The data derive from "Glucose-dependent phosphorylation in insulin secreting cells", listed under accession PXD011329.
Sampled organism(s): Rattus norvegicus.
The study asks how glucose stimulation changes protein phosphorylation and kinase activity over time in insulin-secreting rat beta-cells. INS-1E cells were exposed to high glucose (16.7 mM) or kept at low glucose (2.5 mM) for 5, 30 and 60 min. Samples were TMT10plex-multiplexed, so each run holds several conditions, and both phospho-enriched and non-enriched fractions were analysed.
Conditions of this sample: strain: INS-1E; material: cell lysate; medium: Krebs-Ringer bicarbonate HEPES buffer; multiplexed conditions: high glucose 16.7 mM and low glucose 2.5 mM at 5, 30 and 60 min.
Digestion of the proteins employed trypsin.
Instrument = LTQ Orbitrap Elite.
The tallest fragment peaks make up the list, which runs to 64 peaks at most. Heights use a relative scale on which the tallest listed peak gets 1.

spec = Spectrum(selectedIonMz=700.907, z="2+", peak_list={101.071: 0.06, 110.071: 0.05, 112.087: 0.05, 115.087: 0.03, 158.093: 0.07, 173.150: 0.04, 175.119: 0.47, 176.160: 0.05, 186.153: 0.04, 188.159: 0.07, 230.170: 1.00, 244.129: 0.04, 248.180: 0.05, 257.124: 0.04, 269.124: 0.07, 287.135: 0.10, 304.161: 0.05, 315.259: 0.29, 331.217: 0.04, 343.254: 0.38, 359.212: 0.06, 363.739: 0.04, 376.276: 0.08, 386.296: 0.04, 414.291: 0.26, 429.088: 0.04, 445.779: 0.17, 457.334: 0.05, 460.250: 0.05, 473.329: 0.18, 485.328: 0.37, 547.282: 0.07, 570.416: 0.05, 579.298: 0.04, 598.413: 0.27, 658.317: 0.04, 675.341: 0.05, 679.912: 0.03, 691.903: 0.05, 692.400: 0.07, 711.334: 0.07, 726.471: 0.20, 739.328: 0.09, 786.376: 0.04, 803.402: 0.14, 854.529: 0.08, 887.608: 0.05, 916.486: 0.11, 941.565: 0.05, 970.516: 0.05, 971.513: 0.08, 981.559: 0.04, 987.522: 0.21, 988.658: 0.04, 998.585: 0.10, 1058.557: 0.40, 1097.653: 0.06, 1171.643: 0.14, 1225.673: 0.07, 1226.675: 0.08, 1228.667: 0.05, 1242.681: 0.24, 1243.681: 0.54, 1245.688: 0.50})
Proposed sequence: [TMT6plex]-LAAIQQSGVER
Estimated probability: 0.99
Mods: a TMT 6/10/11-plex tag on the N-terminus
Elemental formula: C57[13C]4H106N17[15N]O19
Intensity explained: 64%
Bond coverage: 10 of 10
Residues whose order the peaks leave open: none
Fragment matches:
  230.170 tag ion
  175.119 y1+
  1058.557 y10+
  343.254 b1+
  485.328 b3+
  315.259 a1+
  598.413 b4+
  414.291 b2+
  987.522 y9+
  726.471 b5+
  803.402 y7+
  916.486 y8+
  287.135 y2-NH3+
  998.585 b8+
  854.529 b6+
  158.093 y1-NH3+
  547.282 y5+
  692.400 precursor-H2O++ isotope
  101.071 immonium Q
  1097.653 b9+
  675.341 y6+
  691.903 precursor-H2O++
  457.334 a3+
  941.565 b7+
  460.250 y4+
  112.087 immonium R-NH3
  304.161 y2+
  570.416 a4+
  658.317 y6-NH3+
  386.296 a2+
  244.129 SGV internal
  786.376 y7-NH3+
  257.124 QQ internal
  981.559 b8-NH3+